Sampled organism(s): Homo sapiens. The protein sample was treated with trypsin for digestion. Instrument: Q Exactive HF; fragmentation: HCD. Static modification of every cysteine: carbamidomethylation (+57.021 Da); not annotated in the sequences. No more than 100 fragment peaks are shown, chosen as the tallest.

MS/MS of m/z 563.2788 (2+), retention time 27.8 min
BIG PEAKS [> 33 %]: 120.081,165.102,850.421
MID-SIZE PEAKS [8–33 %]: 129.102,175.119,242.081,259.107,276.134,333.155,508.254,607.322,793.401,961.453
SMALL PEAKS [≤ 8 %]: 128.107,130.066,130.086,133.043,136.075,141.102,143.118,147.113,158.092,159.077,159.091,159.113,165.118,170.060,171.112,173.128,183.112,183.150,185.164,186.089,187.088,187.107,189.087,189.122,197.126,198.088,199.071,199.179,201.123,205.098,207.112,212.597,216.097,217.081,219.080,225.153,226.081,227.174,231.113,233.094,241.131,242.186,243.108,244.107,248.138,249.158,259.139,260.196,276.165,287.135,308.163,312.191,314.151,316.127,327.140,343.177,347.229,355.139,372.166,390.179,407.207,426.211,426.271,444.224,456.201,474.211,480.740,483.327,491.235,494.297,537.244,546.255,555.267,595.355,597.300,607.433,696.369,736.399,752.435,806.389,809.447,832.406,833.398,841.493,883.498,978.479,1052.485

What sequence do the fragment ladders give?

At charge 2+, a precursor m/z of 563.2788 gives a neutral mass of 1124.543 Da.

Start at 19.018 (water plus a proton) and follow the y series from the C-terminus:
y1 175.119: +156.101 = R
y2 276.165: +101.046 = T
y3 407.207: +131.042 = M
y4 508.254: +101.047 = T
y5 607.322: +99.068 = V
y6 793.401: +186.079 = W
y7 850.421: +57.020 = G
y8 978.479: +128.058 = Q
From the last y ion to the whole peptide (MH+): 147.07 = F

b-ion ladder, read starting at the N-terminus, from a single proton (1.007):
b2 276.134: +275.127 = perhaps F + Q, or K + M(+15.99) (order unknown)
b3 333.155: +57.021 = G

The matched peptide reads FQGWVTMTR and has a calculated mass of 1124.544 Da.

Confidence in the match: confident, 99%
Labelled peaks: 850.421: y7, 120.081: immonium F, 607.322: y5, 508.254: y4, 276.134: b2, 961.453: y8-NH3, 793.401: y6, 259.107: b2-NH3, 175.119: y1, 333.155: b3, 159.091: immonium W, 173.128: int. VT-CO, 244.107: int. GW, 201.123: int. VT, 407.207: y3, 259.139: y2-NH3, 978.479: y8, 480.740: y8-H2O^2+, 186.089: int. QG, 833.398: y7-NH3, 158.092: y1-NH3, 276.165: y2, 316.127: b3-NH3, 832.406: y7-H2O, 390.179: y3-NH3, 233.094: int. TM, 372.166: int. QGW, 248.138: a2, 343.177: int. GWV, 183.112: int. VT-H2O, 205.098: int. TM-CO, 444.224: int. GWVT